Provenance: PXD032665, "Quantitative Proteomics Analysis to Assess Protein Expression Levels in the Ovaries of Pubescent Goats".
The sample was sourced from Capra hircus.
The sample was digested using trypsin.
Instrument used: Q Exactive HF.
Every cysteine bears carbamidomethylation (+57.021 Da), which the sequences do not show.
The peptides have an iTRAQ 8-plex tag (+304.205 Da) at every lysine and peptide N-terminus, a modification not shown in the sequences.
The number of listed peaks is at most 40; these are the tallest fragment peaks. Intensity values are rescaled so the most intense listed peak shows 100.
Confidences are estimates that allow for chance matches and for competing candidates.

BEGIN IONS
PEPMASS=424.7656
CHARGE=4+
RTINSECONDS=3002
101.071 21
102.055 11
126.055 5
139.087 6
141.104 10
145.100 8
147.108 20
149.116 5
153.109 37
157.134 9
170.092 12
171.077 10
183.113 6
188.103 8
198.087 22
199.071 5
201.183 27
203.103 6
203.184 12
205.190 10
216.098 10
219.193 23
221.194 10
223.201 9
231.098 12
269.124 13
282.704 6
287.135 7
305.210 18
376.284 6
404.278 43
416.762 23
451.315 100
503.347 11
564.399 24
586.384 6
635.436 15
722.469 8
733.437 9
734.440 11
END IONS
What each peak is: 451.315 is y1, 404.278 is b1, 564.399 is y2, 416.762 is y5-H2O^2, 198.087 is internal QS-H2O, 101.071 is imm Q, 305.210 is tag ion, 635.436 is y3, 269.124 is internal QSA-H2O, 231.098 is internal TE, 102.055 is imm E, 503.347 is b2, 216.098 is internal QS, 733.437 is b4, 188.103 is internal QS-CO, 722.469 is y4, 287.135 is internal QSA, 203.103 is internal TE-CO, 376.284 is a1, 586.384 is b3-H2O, 282.704 is y2^2
Plausible peptides:
#1 VVTELQSALK	99%
Chemical formula: C62[13C]14H134N18[15N]2O22
Share of listed intensity explained: 62%
Backbone bonds with an ion: 7 of 9
Protein: Lipid-binding serum glycoprotein N-terminal domain-containing protein (A0A452FVB9)
Organism: Capra hircus
Measured neutral mass: 1695.033 Da
Residues the ladder does not order: T3-E4, L5-Q6